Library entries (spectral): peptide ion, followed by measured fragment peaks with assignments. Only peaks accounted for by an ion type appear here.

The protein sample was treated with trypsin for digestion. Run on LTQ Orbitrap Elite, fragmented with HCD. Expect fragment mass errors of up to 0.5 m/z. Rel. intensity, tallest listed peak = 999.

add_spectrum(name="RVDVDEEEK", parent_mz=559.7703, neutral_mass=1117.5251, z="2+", peakList=[(129.06, 497, "a1 or y1-H2O"), (147.11, 602, "y1"), (276.11, 548, "y2"), (371.12, 252, "b3"), (405.26, 145, "y3"), (470.35, 179, "b4"), (534.25, 299, "y4"), (550.52, 837, "parent-H2O++"), (585.26, 581, "b5"), (586.19, 173, "b5 iso1"), (714.46, 381, "b6"), (843.40, 999, "b7"), (844.47, 338, "b7 iso1"), (944.43, 137, "y8-H2O or a8"), (972.56, 608, "b8"), (973.55, 141, "b8 iso1")])
Conf.: high

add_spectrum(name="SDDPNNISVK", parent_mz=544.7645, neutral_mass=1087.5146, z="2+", peakList=[(129.06, 62, "y1-H2O"), (130.13, 70, "y1-NH3"), (147.12, 205, "y1"), (175.08, 269, "a2"), (185.05, 80, "b2-H2O"), (203.05, 500, "b2"), (228.09, 39, "y2-H2O"), (246.09, 128, "y2"), (300.11, 57, "b3-H2O"), (318.09, 347, "b3"), (333.24, 274, "y3"), (386.38, 810, "y7++"), (443.85, 321, "y8++"), (446.25, 93, "y4"), (536.05, 190, "parent-H2O++"), (560.33, 94, "y5"), (561.29, 30, "y5 iso1"), (643.32, 30, "b6"), (674.47, 176, "y6"), (675.42, 67, "y6 iso1"), (739.34, 33, "b7-NH3"), (754.44, 49, "y7-NH3"), (756.32, 35, "b7"), (771.53, 999, "y7"), (772.48, 350, "y7 iso1"), (886.50, 324, "y8"), (887.56, 147, "y8 iso1"), (1001.56, 42, "y9")])
Conf.: high

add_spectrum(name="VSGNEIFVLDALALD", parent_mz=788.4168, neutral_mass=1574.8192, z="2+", peakList=[(159.04, 120, "a2"), (187.10, 259, "b2"), (229.14, 409, "y2-H2O"), (247.12, 999, "y2"), (318.17, 162, "y3"), (358.20, 197, "b4"), (413.29, 131, "y4-H2O"), (470.29, 225, "b5-NH3"), (484.30, 457, "y5-H2O"), (487.27, 304, "b5"), (582.39, 149, "b6-H2O"), (583.34, 274, "b6-NH3"), (600.35, 544, "b6"), (601.39, 121, "b6 iso1"), (729.38, 119, "b7-H2O"), (730.41, 432, "y7"), (747.44, 502, "b7"), (748.41, 186, "b7 iso1"), (829.47, 273, "y8"), (846.45, 633, "b8"), (847.43, 160, "b8 iso1"), (959.62, 209, "b9"), (1046.57, 195, "a10"), (1074.58, 512, "b10"), (1075.56, 279, "b10 iso1"), (1128.64, 161, "b11-NH3"), (1145.65, 778, "b11"), (1146.62, 285, "b11 iso1")])
Conf.: high

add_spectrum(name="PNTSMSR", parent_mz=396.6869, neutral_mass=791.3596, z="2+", peakList=[(175.11, 300, "y1"), (184.10, 127, "a2"), (212.10, 451, "b2"), (245.09, 214, "y2-NH3"), (262.10, 186, "y2"), (296.14, 157, "b3-NH3"), (376.16, 150, "y3-NH3"), (387.70, 389, "parent-H2O++"), (393.15, 172, "y3"), (480.25, 411, "y4"), (581.24, 639, "y5"), (582.21, 202, "y5 iso1"), (677.31, 231, "y6-H2O"), (678.26, 337, "y6-NH3"), (679.28, 142, "y6-NH3 iso1"), (695.33, 999, "y6"), (696.33, 264, "y6 iso1")])
Conf.: high